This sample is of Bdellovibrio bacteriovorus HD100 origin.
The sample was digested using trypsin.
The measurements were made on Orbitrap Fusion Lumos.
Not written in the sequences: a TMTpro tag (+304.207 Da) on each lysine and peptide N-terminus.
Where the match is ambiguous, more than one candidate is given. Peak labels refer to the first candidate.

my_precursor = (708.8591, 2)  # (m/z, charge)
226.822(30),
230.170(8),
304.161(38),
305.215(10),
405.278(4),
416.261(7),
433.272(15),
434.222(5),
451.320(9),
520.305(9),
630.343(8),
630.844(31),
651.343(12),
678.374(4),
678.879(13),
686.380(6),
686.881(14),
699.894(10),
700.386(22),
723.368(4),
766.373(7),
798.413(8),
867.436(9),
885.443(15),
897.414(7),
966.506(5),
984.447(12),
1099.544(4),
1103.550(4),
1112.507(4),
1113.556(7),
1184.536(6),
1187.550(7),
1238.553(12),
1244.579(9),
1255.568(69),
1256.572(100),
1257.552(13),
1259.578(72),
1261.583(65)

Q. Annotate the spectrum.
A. 304.161 y2+; 766.373 y6+; 897.414 y7+; 984.447 y8+; 433.272 b1+; 520.305 b2+; 651.343 b3+; 798.413 b4+; 885.443 b5+; 1113.556 b7+; 867.436 b5-H2O+; 966.506 b6-H2O+; 405.278 a1+; 305.215 cleaved tag

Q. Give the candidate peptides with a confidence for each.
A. QSMFSVEER 99%

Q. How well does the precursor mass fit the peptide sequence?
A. The theoretical value, m/z 708.8593, yields a relative error of -0.2 ppm.

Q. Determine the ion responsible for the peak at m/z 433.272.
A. mz=433.272; ion=b1+; description=the first residue (Q), charge 1+

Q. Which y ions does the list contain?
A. y2, y6, y7 and y8.

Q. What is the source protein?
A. Phosphopantetheine adenylyltransferase (coaD, Q6MQ60), residues 43 to 51.